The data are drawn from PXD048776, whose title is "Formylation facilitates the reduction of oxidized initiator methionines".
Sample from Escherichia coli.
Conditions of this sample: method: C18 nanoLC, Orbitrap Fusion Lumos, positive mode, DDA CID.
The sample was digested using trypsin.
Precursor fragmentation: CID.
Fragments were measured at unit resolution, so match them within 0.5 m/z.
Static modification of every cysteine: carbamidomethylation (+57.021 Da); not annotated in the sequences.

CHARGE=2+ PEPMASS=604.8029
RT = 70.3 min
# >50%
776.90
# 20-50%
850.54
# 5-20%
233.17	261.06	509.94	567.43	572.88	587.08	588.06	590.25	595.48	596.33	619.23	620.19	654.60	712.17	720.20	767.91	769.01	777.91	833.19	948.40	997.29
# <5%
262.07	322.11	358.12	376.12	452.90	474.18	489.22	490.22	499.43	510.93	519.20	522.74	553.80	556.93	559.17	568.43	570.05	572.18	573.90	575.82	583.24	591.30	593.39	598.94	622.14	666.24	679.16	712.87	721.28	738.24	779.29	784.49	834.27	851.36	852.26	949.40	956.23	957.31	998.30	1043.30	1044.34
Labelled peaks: 322.11 -> y2 +FR, 619.23 -> y5 +PAE, 720.20 -> y6 +T, 948.40 -> y8 +DL, 261.06 -> b2 +M(ox)L, 376.12 -> b3 +D, 489.22 -> b4 +L, 590.25 -> b5 +T, 358.12 -> b3-H2O, 572.18 -> b5-H2O, 233.17 -> a2, 591.30 -> b5+i
Interpretation: M(ox)LDLTPAEFR (0.99)
PTMs: oxidation on M1 | Formula: C53H85N13O17S | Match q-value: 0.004 | From protein: Transcriptional regulatory protein BaeR (baeR, P69228) | Protein positions: 158-167 | Taxon: Escherichia coli | Precursor neutral mass: 1207.591 Da